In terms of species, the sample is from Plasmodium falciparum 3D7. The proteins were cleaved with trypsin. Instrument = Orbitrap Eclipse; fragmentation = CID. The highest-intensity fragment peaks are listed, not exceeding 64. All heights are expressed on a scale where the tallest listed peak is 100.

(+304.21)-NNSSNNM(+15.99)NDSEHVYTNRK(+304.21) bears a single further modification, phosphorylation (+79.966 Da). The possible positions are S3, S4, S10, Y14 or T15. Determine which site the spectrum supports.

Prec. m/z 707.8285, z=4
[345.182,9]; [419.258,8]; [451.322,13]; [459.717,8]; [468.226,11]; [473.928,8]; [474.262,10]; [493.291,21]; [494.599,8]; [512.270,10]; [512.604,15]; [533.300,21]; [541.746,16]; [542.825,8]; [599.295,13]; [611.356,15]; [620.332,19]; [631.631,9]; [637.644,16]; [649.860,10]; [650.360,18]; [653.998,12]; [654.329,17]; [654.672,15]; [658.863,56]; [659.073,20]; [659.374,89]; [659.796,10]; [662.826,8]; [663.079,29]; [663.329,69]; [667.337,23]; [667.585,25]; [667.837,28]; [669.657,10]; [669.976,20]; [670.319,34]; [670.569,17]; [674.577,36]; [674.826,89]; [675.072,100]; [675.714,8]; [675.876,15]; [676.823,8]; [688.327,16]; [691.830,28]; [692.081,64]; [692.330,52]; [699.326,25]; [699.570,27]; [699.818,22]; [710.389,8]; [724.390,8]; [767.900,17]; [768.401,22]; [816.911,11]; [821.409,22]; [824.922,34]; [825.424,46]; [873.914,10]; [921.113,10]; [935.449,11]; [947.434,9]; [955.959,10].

Ion(s) y5++ at 493.291, y7++ at 611.356 and y8++ at 675.876: match for S10, no match for Y14. Placement on S10 fits y5++ at 493.291, y7++ at 611.356 and y8++ at 675.876; placement on T15 does not. Take y13+++ at 669.976, b5 at 821.409 and b6 at 935.449: this evidence fits S10 and not S4. It is on S10, making the peptide (+304.21)-NNSSNNM(+15.99)NDS(+79.97)EHVYTNRK(+304.21).

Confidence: almost certain
Fragment ions: y1 = 451.322, y5++ = 493.291, y6++ = 542.825, y7++ = 611.356, y8++ = 675.876, y11++ = 873.914, y12++ = 947.434, y13+++ = 669.976, b1 = 419.258, b2 = 533.300, b3 = 620.332, b5 = 821.409, b6 = 935.449, y9-H3PO4++ = 710.389, y10-H3PO4++ = 767.900, y11-H3PO4++ = 824.922, p-CH4SO++++ = 691.830, p-CH4SO++++ iso1 = 692.081, p-CH4SO++++ iso2 = 692.330, y10-H3PO4++ iso1 = 768.401, y11-H3PO4++ iso1 = 825.424